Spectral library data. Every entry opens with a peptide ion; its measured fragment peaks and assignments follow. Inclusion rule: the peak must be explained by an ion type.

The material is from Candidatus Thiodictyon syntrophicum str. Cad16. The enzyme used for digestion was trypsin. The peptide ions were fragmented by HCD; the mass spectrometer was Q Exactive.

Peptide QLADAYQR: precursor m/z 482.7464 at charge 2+
(136.076,16.6)(Imm-Y) (159.076,8.7)(internal AD-CO)
(175.119,25.9)(y(1)+) (187.072,20.7)(internal AD)
(214.155,31.0)(a(2)+) (224.139,24.5)(b(2)-H2O+)
(286.150,9.2)(y(2)-NH3+) (295.176,7.8)(b(3)-H2O+)
(296.160,5.3)(b(3)-NH3+) (303.177,15.8)(y(2)+)
(410.203,7.5)(b(4)-H2O+) (411.186,5.5)(b(4)-NH3+)
(466.241,35.9)(y(3)+) (473.740,53.1)(parent-H2O++)
(537.278,100.0)(y(4)+) (652.304,56.2)(y(5)+)
(723.343,95.7)(y(6)+)
Certainty: confident

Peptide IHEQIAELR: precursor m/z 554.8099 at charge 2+
(175.120,16.7)(y(1)+) (223.156,6.5)(a(2)+)
(239.114,4.5)(internal HE-CO) (249.099,3.3)(internal HE-H2O)
(251.151,55.9)(b(2)+) (258.111,3.1)(internal EQ)
(267.109,18.3)(internal HE) (288.204,23.8)(y(2)+)
(380.194,19.6)(b(3)+) (395.170,4.1)(internal HEQ)
(488.282,7.4)(y(4)+) (498.268,53.6)(y(8)++)
(601.369,6.6)(y(5)+) (729.427,39.1)(y(6)+)
(840.461,8.7)(y(7)-H2O+) (858.471,100.0)(y(7)+)
Certainty: confident

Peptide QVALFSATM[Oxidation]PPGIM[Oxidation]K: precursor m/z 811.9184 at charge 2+
(129.102,6.0)(y(1)-H2O+) (147.113,9.7)(y(1)+)
(200.139,38.2)(a(2)+) (210.123,10.6)(b(2)-H2O+)
(211.108,5.5)(b(2)-NH3+) (228.134,35.8)(b(2)+)
(281.160,29.1)(b(3)-H2O+) (282.144,8.9)(b(3)-NH3+)
(294.147,6.0)(y(2)+) (299.171,49.6)(b(3)+)
(395.228,13.2)(b(4)-NH3+) (412.254,12.7)(b(4)+)
(594.361,45.2)(y(6)-CH4SO+) (658.360,100.0)(y(6)+)
(906.442,13.2)(y(8)+) (977.477,8.2)(y(9)+)
(1000.516,32.0)(y(10)-CH4SO+) (1064.514,20.6)(y(10)+)
(1147.583,11.0)(y(11)-CH4SO+) (1148.586,11.5)(y(11)-CH4SO+ isotope)
(1211.585,12.5)(y(11)+) (1331.696,13.6)(y(13)-CH4SO+)
(1395.705,11.4)(y(13)+)
Certainty: confident

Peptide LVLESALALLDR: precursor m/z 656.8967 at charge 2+
(158.092,3.8)(y(1)-NH3+) (175.119,59.2)(y(1)+)
(185.165,95.7)(a(2)+) (213.160,83.0)(b(2)+)
(215.139,20.9)(internal LE-CO) (243.133,25.0)(internal LE)
(272.159,4.2)(internal SAL) (273.119,8.7)(y(2)-NH3+)
(290.146,14.5)(y(2)+) (326.243,7.9)(b(3)+)
(330.164,4.7)(internal LES) (401.200,3.5)(internal LESA)
(403.229,7.6)(y(3)+) (516.312,30.1)(y(4)+)
(587.351,38.3)(y(5)+) (700.435,50.5)(y(6)+)
(771.472,31.5)(y(7)+) (858.503,100.0)(y(8)+)
(987.547,76.7)(y(9)+) (1100.632,99.7)(y(10)+)
Certainty: confident